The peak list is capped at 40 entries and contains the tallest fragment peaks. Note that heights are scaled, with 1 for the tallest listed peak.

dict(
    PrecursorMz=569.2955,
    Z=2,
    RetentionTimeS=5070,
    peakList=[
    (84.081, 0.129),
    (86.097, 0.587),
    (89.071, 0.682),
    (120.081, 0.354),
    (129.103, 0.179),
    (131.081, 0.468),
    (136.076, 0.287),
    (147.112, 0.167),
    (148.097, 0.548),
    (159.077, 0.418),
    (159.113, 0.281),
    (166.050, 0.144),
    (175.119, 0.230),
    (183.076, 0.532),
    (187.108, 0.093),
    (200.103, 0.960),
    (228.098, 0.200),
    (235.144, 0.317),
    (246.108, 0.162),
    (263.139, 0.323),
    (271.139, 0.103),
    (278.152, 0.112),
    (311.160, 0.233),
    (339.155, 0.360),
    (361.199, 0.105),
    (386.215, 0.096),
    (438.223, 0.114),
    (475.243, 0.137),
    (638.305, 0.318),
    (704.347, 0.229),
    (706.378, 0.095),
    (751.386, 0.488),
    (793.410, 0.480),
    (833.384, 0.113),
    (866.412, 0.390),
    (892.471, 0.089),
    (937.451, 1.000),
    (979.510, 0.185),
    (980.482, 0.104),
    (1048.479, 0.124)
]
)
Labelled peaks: 147.112 y1 +K, 278.152 y2 +M, 706.378 y6, 793.410 y7 +S, 892.471 y8 +V, 979.510 y9 +S, 159.077 b2 +SA, 246.108 b3 +S, 129.103 y1-H2O, 228.098 b3-H2O, 131.081 a2, 84.081 Imm-K-NH3, 86.097 Imm-L/I
Potential peptides:
  SASVSLESVMK | 99%
Elemental formula: C47H84N12O18S
Theoretical neutral mass: 1136.5747 Da
Precursor error: +1.5 ppm
Matched intensity: 27%
Likely interfering peptide: AQADLYNWR/2 at m/z 568.78, with 175.119 y1, 200.103 b2, 271.139 b3, 361.199 y2, 475.243 y3, 638.305 y4, 751.386 y5, 866.412 y6, 937.451 y7

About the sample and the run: Sample organism: Arabidopsis thaliana. Sample details: material: seedlings; time: 8 days growth, 6 h biotin labelling; medium: liquid medium; extract: streptavidin-purified biotinylated proteins, on-bead trypsin digest. Digestion of the proteins employed trypsin. The mass spectrometer used for acquisition was Q Exactive Plus.